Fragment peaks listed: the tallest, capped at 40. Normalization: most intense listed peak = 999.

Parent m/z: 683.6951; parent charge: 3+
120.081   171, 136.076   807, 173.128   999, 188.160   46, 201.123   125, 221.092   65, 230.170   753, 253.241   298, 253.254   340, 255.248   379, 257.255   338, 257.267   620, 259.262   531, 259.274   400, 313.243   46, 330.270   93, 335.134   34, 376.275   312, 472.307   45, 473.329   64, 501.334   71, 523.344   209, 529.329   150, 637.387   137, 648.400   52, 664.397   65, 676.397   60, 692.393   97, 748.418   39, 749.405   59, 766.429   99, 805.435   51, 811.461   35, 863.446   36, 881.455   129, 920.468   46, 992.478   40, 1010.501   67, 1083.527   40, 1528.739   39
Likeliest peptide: SIYGNK[+229.1629]FEDENFK[+229.1629]
Estimated confidence: very high, 99%
Mods: a TMT 6/10/11-plex tag on K6 and a TMT 6/10/11-plex tag on K13
Chemical formula: C88[13C]8H143N19[15N]2O28
Calculated mass: 2048.0621 Da
Matched intensity: 55%
Bonds covered: 7 of 12
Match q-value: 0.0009
Residues whose order the peaks leave open: S1-I2, Y3-F7
Fragment ions: 120.081 = imm. F; 136.076 = imm. Y; 173.128 = a2; 201.123 = b2; 221.092 = int(YG); 230.170 = intact tag; 335.134 = int(YGN); 376.275 = y1; 472.307 = int(NK[+229.1629]); 523.344 = y2; 529.329 = int(GNK[+229.1629]); 637.387 = y3; 676.397 = int(GNK[+229.1629]F); 692.393 = int(YGNK[+229.1629]); 748.418 = y4-H2O; 749.405 = y4-NH3; 766.429 = y4; 863.446 = y5-H2O; 881.455 = y5; 1010.501 = y6

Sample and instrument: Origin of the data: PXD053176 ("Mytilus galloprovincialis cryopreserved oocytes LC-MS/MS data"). This one is from Mytilus galloprovincialis. The sample: material: oocytes; multiplexed conditions: seawater control, DMSO 1.5 M, ethylene glycol 1.5 M, each cryoprotectant with flash freezing or monitored slow freezing; fraction: 4. For digestion, trypsin was used. MS/MS acquired on LTQ Orbitrap Elite.